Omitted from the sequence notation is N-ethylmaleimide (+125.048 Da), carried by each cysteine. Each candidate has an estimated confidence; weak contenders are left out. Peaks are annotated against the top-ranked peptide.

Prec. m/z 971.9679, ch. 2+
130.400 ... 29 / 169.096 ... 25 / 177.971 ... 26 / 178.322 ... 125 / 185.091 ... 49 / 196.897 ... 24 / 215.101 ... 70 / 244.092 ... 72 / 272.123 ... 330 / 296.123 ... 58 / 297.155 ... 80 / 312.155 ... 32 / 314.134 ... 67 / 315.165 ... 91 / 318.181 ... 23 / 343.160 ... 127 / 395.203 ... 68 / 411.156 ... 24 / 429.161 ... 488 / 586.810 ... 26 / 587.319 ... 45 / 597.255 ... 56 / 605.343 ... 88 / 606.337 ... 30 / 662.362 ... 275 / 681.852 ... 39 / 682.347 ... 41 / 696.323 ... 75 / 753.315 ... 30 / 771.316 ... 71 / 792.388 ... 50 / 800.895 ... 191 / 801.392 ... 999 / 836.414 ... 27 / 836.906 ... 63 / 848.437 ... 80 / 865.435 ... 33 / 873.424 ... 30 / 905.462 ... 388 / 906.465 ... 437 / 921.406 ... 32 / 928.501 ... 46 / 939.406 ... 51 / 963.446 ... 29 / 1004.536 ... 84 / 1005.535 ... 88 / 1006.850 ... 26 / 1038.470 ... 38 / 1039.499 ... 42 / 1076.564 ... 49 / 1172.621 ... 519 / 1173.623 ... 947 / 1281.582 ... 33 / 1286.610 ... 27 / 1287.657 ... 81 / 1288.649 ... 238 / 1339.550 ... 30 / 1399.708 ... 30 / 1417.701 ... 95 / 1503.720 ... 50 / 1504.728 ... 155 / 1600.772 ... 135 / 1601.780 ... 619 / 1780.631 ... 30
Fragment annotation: 1172.621 [y11]; 429.161 [int. PSED]; 906.465 [y8+i]; 905.462 [y8]; 272.123 [b3]; 662.362 [y6]; 800.895 [y15^2]; 1600.772 [y15]; 343.160 [b4]; 315.165 [a4]; 605.343 [y5]; 1005.535 [y9+i]; 1004.536 [y9]; 1287.657 [y12]; 848.437 [y7]; 244.092 [int. DGA]; 771.316 [b8]; 215.101 [b2]; 395.203 [y3]; 314.134 [int. PSE]; 296.123 [int. PSE-18]; 597.255 [int. PSEDPA]; 939.406 [b10]; 792.388 [y15-17^2]; 1503.720 [y14]; 1038.470 [b11]; 1281.582 [b13]; 921.406 [b10-18]; 753.315 [b8-18]; 963.446 [parent-17^2]; 836.414 [y16^2]; 586.810 [y11^2]
Candidate peptides:
* VDGAPSEDPAVGWGPIRGY [0.99]
Modifications: none; Calculated mass: 1941.9221 Da; Mass error: -0.4 ppm; Explained intensity: 51%; Bond coverage: 12 of 18; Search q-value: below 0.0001; Measured neutral mass: 1941.921 Da; Stretches of unproven order: V1-D2, S6-E7, P9-A10, P15-I16, R17-Y19

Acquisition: Species listed for the study: Yarrowia lipolytica and Rhodotorula toruloides. The digesting enzyme was trypsin. Tandem mass spectra were obtained by HCD.